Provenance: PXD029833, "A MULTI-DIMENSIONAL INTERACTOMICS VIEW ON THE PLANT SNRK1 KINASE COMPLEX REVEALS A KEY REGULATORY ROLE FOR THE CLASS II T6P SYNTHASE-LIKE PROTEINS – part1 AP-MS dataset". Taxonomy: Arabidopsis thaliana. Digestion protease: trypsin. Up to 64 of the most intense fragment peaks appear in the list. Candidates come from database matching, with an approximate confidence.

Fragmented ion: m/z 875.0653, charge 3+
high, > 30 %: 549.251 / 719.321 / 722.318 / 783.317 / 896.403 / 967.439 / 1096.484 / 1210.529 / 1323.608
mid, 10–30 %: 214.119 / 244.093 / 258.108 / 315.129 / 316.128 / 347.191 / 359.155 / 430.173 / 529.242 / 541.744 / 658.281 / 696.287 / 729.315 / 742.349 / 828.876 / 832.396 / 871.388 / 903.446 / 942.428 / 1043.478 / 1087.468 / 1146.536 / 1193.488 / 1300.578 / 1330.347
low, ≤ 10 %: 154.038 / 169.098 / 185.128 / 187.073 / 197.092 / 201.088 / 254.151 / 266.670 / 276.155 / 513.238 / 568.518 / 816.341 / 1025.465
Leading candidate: VNPW(+31.99)NVEATGEALNEALSM(+15.99)SDAEK
Assignment confidence: 85%
Runners-up: none found
Molecular formula: C109H171N29O44S
Calculated monoisotopic mass: 2622.1755 Da
Share of listed intensity explained: 82%
Bonds covered: 16 of 23
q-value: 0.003
Protein match: Probable alpha,alpha-trehalose-phosphate synthase [UDP-forming] 7 (TPS7, Q9LMI0)
Location: 488-511
Species: Arabidopsis thaliana
Observed mass: 2622.174 Da
Order not shown by the fragments: V1-N2, P3-W4, N5-V6, G10-A12, S20-D21, E23-K24
Identified fragments: 185.128: internal-AL, 187.073: internal-GE, 197.092: b2-NH3, 201.088: internal-EA, 214.119: b2, 244.093: internal-NE, 258.108: internal-GEA, 276.155: y2, 315.129: internal-NEA, 316.128: internal-PW(+31.99), 347.191: y3, 359.155: internal-EATG, 430.173: internal-NPW(+31.99), 529.242: b4, 549.251: y5, 658.281: internal-PW(+31.99)NVE, 696.287: y6, 719.321: y7-CH4SO, 729.315: internal-PW(+31.99)NVEA, 742.349: b6, 783.317: y7, 871.388: b7, 896.403: y8, 903.446: y9-CH4SO, 942.428: b8, 967.439: y9, 1025.465: b9-H2O, 1043.478: b9, 1096.484: y10, 1193.488: y11-NH3, 1210.529: y11, 1300.578: b12, 1323.608: y12